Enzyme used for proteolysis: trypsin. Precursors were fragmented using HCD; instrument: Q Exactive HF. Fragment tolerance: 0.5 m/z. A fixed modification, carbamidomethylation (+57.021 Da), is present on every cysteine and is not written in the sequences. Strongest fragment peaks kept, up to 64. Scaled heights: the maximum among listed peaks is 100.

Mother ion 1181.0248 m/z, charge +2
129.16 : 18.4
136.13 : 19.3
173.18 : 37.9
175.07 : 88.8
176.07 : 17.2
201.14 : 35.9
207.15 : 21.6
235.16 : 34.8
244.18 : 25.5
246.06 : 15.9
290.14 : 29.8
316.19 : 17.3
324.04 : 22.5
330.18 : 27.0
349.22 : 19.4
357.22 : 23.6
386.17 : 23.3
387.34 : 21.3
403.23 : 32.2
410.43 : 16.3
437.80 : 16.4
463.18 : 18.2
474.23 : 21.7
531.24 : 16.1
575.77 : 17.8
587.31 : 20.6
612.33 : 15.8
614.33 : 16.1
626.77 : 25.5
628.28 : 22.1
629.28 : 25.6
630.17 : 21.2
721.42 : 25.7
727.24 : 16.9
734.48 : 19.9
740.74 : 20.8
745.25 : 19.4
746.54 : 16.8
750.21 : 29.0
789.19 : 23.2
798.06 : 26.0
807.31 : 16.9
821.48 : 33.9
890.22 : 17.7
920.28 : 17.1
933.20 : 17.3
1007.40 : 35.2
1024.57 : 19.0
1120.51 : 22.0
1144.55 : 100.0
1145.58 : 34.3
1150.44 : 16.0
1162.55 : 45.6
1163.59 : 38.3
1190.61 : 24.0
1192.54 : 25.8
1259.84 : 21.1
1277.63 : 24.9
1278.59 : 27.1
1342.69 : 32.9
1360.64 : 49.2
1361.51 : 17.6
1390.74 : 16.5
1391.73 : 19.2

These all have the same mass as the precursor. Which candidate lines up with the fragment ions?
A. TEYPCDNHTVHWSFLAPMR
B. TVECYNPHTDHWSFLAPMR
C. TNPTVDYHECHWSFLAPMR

Chosen: B (TVECYNPHTDHWSFLAPMR). Matched b and y ions per candidate: 9 for A, 14 for B and 10 for C.

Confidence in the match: 0.99
Ion assignments: y1 175.07, y3 403.23, y4 474.23, y5 587.31, y6 734.48, y7 821.48, y8 1007.40, y9 1144.55, y11 1360.64, y13++ 798.06, b2 201.14, b3 330.18, y3-NH3 386.17, b6-NH3 750.21, a2 173.18, imm Y 136.13, y9 13C 1145.58, y11 13C 1361.51